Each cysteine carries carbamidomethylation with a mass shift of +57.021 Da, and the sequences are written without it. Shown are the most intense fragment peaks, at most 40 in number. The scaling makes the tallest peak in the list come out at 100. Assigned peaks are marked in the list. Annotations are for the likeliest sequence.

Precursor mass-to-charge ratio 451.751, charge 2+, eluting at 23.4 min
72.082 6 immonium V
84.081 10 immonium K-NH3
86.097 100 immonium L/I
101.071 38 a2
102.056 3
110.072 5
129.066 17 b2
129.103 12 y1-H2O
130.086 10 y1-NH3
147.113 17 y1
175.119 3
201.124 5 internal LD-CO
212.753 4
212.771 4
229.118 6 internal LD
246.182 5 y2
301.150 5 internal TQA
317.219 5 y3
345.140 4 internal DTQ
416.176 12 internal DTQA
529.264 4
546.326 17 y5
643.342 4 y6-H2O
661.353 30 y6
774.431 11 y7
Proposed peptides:
1. GALDTQAVK, high, 99%
Chemical formula: C38H67N11O14
Calculated monoisotopic mass: 901.4869 Da
Explained intensity: 93%
Bonds covered: 6 of 8
Precursor neutral mass: 901.487 Da
Residues whose order the peaks leave open: G1-A2, T5-Q6

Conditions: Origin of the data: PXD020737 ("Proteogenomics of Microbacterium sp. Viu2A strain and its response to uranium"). The sample was sourced from Microbacterium sp. Sample details: strain: Viu2A. The digesting enzyme was trypsin. The mass spectrometer used for acquisition was Q Exactive HF.